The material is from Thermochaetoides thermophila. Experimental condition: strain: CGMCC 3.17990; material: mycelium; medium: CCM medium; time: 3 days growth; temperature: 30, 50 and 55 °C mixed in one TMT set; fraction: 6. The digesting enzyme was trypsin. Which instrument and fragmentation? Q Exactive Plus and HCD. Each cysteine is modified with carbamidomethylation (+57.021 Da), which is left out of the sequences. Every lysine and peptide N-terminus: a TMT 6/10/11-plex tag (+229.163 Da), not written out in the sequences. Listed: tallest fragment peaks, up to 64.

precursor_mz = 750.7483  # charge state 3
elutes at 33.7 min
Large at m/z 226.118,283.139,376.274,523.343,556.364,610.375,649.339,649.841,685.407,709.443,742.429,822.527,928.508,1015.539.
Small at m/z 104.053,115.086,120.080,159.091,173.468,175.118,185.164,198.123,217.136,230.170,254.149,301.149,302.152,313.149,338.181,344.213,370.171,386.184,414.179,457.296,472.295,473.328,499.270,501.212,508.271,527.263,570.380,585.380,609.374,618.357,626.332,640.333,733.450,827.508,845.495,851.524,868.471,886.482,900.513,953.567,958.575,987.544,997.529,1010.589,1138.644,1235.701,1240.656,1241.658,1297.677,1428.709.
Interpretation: NLVEGWSPQGMIVSFK, 99%
PTMs: only the fixed ones | Monoisotopic mass: 2249.2284 Da | Mass error: -2.4 ppm | Explained intensity: 83% | Species: Chaetomium thermophilum | Measured neutral mass: 2249.223 Da
Annotated peaks: 104.053 -> immonium M, 120.080 -> immonium F, 159.091 -> immonium W, 198.123 -> int PQ-CO, 226.118 -> int PQ, 230.170 -> tag ion, 283.139 -> int PQG, 302.152 -> int GMI, 313.149 -> int SPQ, 344.213 -> b1, 370.171 -> int SPQG, 376.274 -> y1, 414.179 -> int PQGM, 457.296 -> b2, 523.343 -> y2, 527.263 -> int PQGMI, 556.364 -> b3, 610.375 -> y3, 618.357 -> y9 2+, 626.332 -> int PQGMIV, 685.407 -> b4, 709.443 -> y4, 742.429 -> b5, 822.527 -> y5, 900.513 -> a6, 928.508 -> b6, 953.567 -> y6, 987.544 -> a7, 997.529 -> b7-H2O, 1010.589 -> y7, 1015.539 -> b7, 1138.644 -> y8, 1235.701 -> y9, 1240.656 -> b9, 1241.658 -> b9 M+1, 1297.677 -> b10, 1428.709 -> b11